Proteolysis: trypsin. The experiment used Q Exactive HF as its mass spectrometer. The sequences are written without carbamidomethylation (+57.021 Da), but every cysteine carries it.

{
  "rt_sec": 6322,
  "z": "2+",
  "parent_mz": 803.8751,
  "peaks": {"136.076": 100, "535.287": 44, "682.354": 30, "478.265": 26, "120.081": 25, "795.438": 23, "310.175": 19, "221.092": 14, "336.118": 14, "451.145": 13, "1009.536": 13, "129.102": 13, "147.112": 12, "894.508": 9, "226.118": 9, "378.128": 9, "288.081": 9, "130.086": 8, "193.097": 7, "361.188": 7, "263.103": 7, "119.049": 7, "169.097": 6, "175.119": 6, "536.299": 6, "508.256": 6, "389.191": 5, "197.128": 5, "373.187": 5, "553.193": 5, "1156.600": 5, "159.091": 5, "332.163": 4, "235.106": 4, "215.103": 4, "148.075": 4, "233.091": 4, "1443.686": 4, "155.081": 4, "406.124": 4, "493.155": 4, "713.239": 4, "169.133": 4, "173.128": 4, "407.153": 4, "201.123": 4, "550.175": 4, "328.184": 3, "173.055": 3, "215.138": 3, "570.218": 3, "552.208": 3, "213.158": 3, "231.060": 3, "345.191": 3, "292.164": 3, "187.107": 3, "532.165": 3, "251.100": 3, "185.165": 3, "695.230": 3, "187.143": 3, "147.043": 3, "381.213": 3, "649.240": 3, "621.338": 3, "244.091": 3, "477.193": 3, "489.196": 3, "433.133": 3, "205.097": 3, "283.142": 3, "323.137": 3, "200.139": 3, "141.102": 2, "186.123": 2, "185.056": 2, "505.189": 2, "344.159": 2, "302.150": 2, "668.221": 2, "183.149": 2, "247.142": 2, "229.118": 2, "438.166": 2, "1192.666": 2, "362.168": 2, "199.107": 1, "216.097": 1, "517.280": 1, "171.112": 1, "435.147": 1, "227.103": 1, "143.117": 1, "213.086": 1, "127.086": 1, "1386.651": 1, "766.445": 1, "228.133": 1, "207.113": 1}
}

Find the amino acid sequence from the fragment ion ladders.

Precursor m/z = 803.8751, charge = 2+, neutral mass = 1605.736 Da.

y series read C-terminus first; origin at water plus a proton (19.018):
y1 147.112: +128.094 = K
y2 310.175: +163.063 = Y
y3 381.213: +71.038 = A
y4 478.265: +97.052 = P
y5 535.287: +57.022 = G
y6 682.354: +147.067 = F
y7 795.438: +113.084 = L/I
y8 894.508: +99.070 = V
y9 1009.536: +115.028 = D
y10 1156.600: +147.064 = F
y12 1386.651: +230.051 = tentatively D + D
y13 1443.686: +57.035 = G
From the last y ion to the whole peptide (MH+): 163.06 = Y

b-ion ladder, read starting at the N-terminus, from a single proton (1.007):
b2 221.092: +220.085 = a gap that could be G + Y
b3 336.118: +115.026 = D
b4 451.145: +115.027 = D
b6 713.239: +262.094 = a gap that could be D + F, or M + M

Peptide match YGDDFDVLFGPAYK; calc. mass 1605.735 Da. The steps do not tell L from I, so the letters chosen there are not shown by the ladders.

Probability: 0.99
Ions assigned: 120.081 imm. F; 127.086 int(GP-CO); 129.102 y1-H2O; 130.086 y1-NH3; 136.076 imm. Y; 141.102 int(PA-CO); 147.112 y1; 155.081 int(GP); 169.097 int(PA); 173.055 int(GD); 185.165 int(VL-CO); 187.107 int(DV-CO); 193.097 a2; 205.097 int(FG); 207.113 int(AY-CO); 213.158 int(VL); 215.103 int(DV); 221.092 b2; 226.118 int(GPA); 231.060 int(DD); 235.106 int(AY); 263.103 int(DF); 288.081 int(GDD); 292.164 y2-H2O; 302.150 int(FGP); 310.175 y2; 328.184 int(DVL); 332.163 int(PAY); 336.118 b3; 362.168 int(FDV); 373.187 int(FGPA); 378.128 int(DDF); 381.213 y3; 433.133 b4-H2O; 435.147 int(GDDF); 451.145 b4; 477.193 int(DFDV); 478.265 y4; 493.155 int(DDFD); 535.287 y5; 682.354 y6; 695.230 b6-H2O; 713.239 b6; 795.438 y7; 894.508 y8; 1009.536 y9; 1156.600 y10; 1386.651 y12; 1443.686 y13